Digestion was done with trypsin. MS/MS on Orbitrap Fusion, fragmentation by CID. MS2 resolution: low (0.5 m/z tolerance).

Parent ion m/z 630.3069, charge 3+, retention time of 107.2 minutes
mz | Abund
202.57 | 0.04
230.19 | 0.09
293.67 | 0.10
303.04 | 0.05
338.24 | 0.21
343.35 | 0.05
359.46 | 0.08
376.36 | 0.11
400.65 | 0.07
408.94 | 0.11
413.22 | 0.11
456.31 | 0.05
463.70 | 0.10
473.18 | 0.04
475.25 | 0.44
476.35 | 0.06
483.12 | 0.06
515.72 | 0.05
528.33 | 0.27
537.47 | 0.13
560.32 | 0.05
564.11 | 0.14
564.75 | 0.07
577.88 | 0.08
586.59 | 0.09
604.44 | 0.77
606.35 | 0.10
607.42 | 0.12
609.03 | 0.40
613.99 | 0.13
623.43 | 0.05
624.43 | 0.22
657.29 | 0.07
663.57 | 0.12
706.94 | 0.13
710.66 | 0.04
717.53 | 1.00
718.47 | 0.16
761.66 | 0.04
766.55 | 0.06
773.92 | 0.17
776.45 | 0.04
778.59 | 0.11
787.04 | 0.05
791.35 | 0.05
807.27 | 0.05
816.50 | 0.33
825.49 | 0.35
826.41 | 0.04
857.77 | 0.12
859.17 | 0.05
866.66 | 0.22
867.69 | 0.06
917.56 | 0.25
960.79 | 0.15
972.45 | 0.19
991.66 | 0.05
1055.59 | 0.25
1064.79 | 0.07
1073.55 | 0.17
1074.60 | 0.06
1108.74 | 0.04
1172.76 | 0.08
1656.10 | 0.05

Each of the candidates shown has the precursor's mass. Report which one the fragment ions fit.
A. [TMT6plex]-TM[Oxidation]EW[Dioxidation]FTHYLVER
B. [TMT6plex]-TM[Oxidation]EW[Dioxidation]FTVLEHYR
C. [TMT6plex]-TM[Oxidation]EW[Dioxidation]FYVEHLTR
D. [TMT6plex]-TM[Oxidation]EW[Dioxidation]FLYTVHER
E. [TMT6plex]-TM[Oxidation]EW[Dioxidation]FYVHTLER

B, peptide [TMT6plex]-TM[Oxidation]EW[Dioxidation]FTVLEHYR. Totals of matched b and y ions: 10 for A, 17 for B, 7 for C, 6 for D and 6 for E.

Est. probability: 0.90
Ion assignments:
* 338.24 = y2
* 475.25 = y3
* 604.44 = y4
* 717.53 = y5
* 359.46 = y5 2+
* 816.50 = y6
* 408.94 = y6 2+
* 917.56 = y7
* 1064.79 = y8
* 607.42 = b3
* 825.49 = b4
* 413.22 = b4 2+
* 972.45 = b5
* 1073.55 = b6
* 537.47 = b6 2+
* 1172.76 = b7
* 776.45 = b10 2+
* 857.77 = b11 2+
* 1055.59 = b6-H2O
* 528.33 = b6-H2O 2+
* 577.88 = b7-H2O 2+
* 624.43 = precursor-H2O 3+
* 476.35 = y3 isotope
* 718.47 = y5 isotope
* 826.41 = b4 isotope
* 1074.60 = b6 isotope